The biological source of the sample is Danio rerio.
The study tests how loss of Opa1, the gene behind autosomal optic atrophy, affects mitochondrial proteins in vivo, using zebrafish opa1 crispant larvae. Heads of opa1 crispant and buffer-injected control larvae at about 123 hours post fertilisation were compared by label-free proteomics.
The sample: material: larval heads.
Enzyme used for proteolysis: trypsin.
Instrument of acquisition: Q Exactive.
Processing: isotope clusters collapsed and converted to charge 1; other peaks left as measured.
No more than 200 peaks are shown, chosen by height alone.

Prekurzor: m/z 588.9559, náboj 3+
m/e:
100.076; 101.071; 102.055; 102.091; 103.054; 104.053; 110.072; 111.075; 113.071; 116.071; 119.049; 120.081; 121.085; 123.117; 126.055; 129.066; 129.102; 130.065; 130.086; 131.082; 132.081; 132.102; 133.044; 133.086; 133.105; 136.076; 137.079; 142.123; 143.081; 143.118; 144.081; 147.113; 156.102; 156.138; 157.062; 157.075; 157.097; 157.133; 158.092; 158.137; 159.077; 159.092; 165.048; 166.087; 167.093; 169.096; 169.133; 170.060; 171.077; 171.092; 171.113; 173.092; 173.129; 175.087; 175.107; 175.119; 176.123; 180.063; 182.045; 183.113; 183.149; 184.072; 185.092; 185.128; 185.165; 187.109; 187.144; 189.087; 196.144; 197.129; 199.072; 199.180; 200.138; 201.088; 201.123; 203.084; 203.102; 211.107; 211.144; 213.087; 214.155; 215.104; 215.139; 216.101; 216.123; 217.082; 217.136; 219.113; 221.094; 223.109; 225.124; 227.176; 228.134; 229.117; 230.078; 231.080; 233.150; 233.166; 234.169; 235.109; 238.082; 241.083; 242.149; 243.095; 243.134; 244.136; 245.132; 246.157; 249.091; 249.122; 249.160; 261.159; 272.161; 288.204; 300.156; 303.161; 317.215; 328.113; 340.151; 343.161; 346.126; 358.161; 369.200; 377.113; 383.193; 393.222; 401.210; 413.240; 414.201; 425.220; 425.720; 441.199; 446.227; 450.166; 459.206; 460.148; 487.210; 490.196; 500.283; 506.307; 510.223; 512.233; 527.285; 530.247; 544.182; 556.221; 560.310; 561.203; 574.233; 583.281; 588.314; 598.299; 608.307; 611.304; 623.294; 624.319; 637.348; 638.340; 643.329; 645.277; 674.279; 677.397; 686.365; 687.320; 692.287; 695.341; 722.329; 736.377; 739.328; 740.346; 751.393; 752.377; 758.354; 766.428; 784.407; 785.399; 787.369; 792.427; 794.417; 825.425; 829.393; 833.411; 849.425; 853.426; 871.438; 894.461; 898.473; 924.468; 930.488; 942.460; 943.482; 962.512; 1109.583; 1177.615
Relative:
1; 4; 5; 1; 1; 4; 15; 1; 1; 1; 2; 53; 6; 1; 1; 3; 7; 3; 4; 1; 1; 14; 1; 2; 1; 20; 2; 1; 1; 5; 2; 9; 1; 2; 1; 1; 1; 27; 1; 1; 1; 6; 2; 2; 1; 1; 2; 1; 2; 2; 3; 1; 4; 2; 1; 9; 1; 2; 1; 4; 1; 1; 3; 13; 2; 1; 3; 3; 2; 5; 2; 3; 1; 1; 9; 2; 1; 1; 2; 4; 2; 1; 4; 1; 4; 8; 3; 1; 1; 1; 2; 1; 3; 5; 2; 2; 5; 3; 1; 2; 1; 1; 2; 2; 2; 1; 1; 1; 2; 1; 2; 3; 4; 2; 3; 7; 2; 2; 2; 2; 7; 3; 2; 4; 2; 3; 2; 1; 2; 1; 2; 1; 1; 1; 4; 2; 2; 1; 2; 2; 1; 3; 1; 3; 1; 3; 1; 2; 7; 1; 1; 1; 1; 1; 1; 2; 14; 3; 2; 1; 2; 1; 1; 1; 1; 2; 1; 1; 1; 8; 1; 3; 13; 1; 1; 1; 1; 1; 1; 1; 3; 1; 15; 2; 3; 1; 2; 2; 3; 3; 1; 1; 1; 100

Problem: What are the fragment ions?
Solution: 102.06 (imm E), 104.05 (imm M), 132.10 (y1), 133.11 (y1 isotope), 157.13 (a2), 158.14 (a2 isotope), 185.13 (b2), 215.14 (y2-H2O), 233.15 (y2), 272.16 (b3), 383.19 (b4-H2O), 401.21 (b4), 512.23 (b5-H2O), 530.25 (b5), 583.28 (precursor-NH3 3+), 643.33 (b6), 692.29 (y6-H2O), 740.35 (b7-H2O), 758.35 (b7), 853.43 (b8-H2O), 871.44 (b8), 924.47 (b9-H2O)

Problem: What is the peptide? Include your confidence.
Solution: {"ALSEELDLALNDM(ox)TTL": "99%"}

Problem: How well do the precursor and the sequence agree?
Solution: Since the calculated m/z is 588.9572, the error works out to -2.3 ppm.

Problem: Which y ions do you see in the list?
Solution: y1 and y2.

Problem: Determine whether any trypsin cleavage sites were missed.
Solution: The peptide contains none.